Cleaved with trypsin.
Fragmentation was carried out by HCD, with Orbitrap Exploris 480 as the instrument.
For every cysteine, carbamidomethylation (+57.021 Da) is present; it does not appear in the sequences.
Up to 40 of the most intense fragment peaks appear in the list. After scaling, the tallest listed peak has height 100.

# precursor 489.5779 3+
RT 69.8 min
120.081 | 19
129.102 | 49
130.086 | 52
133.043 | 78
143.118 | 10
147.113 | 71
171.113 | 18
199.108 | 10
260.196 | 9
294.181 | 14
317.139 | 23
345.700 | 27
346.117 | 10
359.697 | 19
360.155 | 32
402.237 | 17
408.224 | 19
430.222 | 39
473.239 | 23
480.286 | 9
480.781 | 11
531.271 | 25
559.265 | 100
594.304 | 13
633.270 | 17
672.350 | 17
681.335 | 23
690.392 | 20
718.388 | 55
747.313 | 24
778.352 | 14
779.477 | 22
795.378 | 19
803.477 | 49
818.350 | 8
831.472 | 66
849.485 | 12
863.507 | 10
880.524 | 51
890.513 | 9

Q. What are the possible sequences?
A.
1. RCLEINSWNFK [almost certain, 99%]

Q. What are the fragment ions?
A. 559.265 b4 | 133.043 C(cam) immonium | 147.113 y1 | 130.086 y1-NH3 | 129.102 y1-H2O | 430.222 b3 | 531.271 a4 | 317.139 b2 | 681.335 y5 | 795.378 y6 | 408.224 y3 | 120.081 F immonium | 672.350 b5 | 778.352 y6-NH3 | 294.181 y2 | 594.304 y4

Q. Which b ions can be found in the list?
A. b2, b3, b4 and b5.

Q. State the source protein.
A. Uncharacterized protein LOC113495565 isoform X1 (LOC113495565, A0A7E5VPN9), residues 913 to 923.

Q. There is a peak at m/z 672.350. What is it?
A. At m/z 672.350 the ion is b5, which denotes the first 5 residues (RCLEI), charge 1+.

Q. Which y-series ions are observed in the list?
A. y1, y2, y3, y4, y5 and y6.